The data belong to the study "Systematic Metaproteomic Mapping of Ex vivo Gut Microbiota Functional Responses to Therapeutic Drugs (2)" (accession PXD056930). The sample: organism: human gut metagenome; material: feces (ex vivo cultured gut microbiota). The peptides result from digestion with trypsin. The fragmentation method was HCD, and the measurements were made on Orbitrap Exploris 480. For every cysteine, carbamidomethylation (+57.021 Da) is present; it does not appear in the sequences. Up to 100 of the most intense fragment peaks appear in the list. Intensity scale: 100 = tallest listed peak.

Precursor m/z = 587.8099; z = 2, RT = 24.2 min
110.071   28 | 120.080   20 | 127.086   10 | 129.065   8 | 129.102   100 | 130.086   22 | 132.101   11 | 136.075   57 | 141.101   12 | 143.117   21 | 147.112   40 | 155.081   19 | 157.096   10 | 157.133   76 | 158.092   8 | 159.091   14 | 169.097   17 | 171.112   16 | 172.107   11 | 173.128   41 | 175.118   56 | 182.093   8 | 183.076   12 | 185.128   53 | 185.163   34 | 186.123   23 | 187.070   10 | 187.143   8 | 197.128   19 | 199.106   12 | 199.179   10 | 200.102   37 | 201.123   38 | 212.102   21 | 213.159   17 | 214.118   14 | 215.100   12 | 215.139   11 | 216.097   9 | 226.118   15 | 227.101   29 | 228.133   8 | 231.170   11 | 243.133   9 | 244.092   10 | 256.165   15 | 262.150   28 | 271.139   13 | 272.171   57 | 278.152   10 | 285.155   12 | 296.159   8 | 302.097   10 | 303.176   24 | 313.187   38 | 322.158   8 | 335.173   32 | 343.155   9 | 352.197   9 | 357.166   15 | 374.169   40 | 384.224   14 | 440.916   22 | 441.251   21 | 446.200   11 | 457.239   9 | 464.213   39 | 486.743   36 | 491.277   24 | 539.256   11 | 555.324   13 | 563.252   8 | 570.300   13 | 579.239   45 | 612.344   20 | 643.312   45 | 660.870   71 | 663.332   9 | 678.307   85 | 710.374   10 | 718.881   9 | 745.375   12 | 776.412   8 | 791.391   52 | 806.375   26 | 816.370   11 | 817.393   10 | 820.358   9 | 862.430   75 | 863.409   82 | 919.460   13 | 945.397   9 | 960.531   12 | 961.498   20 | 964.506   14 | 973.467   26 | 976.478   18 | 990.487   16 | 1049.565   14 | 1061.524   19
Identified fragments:
147.112 → y1
278.152 → y2
335.173 → y3
464.213 → y4
579.239 → y5
678.307 → y6
791.391 → y7
862.430 → y8
990.487 → y9
1061.524 → y10
185.128 → b2
313.187 → b3
384.224 → b4
129.102 → y1-H2O
130.086 → y1-NH3
446.200 → y4-H2O
973.467 → y9-NH3
486.743 → y9-H2O 2+
296.159 → b3-NH3
157.133 → a2
271.139 → internal AQA
302.097 → internal DEG
Rank 1: LAQAIVDEGMK, 99%
Formula: C50H87N13O17S; Calculated monoisotopic mass: 1173.6064 Da; Precursor error: -0.9 ppm; Explained intensity: 35%; Bond coverage: 10 of 10; Precursor neutral mass: 1173.605 Da; Order not fixed by the main ion series: none